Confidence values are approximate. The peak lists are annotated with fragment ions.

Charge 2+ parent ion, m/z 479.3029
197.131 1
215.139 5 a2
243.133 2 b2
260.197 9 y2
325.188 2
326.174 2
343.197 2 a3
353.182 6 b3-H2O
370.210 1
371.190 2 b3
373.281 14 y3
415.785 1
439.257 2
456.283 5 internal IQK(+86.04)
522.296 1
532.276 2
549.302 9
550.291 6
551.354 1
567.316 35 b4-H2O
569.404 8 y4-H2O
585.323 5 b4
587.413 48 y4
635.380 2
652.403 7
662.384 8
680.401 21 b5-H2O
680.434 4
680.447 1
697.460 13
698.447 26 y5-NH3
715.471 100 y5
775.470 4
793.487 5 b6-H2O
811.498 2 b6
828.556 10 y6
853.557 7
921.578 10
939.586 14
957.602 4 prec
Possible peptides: {"EIQK(+86.04)IIK": "toss-up", "EIQK(+86.04)ILK": "toss-up"}
The sequence fits with Ile and with Leu.

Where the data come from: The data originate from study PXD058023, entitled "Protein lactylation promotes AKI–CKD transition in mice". The specimen is from Mus musculus. The sample: material: kidney. Proteins were subjected to digestion with trypsin. Spectra were acquired on timsTOF Pro. Fragment peaks have been charge-reduced to 1+ wherever their charge could be determined.